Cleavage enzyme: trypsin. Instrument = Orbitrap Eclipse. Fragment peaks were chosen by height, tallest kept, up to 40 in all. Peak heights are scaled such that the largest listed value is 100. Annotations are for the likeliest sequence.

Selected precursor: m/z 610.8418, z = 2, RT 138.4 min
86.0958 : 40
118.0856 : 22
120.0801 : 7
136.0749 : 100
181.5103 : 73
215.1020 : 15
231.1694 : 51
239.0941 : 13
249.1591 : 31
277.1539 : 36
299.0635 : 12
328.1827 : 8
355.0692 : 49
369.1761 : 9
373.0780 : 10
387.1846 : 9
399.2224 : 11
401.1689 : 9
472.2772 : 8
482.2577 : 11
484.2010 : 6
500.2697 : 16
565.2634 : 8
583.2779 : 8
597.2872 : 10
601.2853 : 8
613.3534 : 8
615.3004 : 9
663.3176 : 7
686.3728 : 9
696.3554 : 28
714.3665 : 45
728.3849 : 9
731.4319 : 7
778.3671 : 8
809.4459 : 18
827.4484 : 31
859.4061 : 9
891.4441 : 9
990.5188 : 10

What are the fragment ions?
118.0856 [y1 +V] | 231.1694 [y2 +L] | 215.1020 [b2 +VD] | 328.1827 [b3 +I] | 601.2853 [b6 +GDT] | 714.3665 [b7 +I] | 827.4484 [b8 +I] | 990.5188 [b9 +Y] | 583.2779 [b6-H2O] | 696.3554 [b7-H2O] | 809.4459 [b8-H2O] | 686.3728 [a7] | 249.1591 [int(IY-CO)] | 277.1539 [int(IY)] | 387.1846 [int(IGDT)] | 86.0958 [imm L/I] | 136.0749 [imm Y]

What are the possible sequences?
VDIGDTIIYLV (0.99)

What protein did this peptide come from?
Leucine--tRNA ligase, cytoplasmic (LARS1, Q9P2J5), residues 1165 to 1175.